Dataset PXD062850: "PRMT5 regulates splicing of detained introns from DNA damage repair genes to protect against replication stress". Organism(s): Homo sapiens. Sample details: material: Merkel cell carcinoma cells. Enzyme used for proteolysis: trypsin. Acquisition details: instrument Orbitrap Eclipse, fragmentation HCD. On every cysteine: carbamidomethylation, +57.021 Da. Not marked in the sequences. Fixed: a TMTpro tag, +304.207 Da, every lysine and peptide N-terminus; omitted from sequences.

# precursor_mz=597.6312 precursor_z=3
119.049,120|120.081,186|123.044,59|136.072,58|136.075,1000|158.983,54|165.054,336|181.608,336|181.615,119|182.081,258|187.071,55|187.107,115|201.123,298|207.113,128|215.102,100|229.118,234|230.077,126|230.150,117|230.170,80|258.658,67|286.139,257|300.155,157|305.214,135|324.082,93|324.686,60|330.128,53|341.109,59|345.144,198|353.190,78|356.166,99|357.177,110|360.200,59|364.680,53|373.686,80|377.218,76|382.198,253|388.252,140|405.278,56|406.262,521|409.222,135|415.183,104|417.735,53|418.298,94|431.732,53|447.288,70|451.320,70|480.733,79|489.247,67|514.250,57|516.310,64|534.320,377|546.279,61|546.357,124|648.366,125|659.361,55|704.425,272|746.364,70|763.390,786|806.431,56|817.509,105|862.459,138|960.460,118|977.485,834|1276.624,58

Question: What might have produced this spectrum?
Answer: TQNDVDIADVAYY
Confidence: 99%

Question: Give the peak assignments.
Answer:
182.081,y1
345.144,y2
406.262,b1
534.320,b2
648.366,b3
763.390,b4
862.459,b5
977.485,b6
1276.624,b9
516.310,b2-H2O
746.364,b4-NH3
960.460,b6-NH3
187.071,int AD
187.107,int DV-CO
201.123,int DI-CO
215.102,int DV
229.118,int DI
230.077,int ND
286.139,int ADV
300.155,int DIA
330.128,int DVD
357.177,int ADVA
415.183,int DIAD
136.075,immonium Y
305.214,whole tag

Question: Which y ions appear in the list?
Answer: y1 and y2.

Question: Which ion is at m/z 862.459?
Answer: At m/z 862.459: b5, corresponding to the first 5 residues (TQNDV), charge 1+.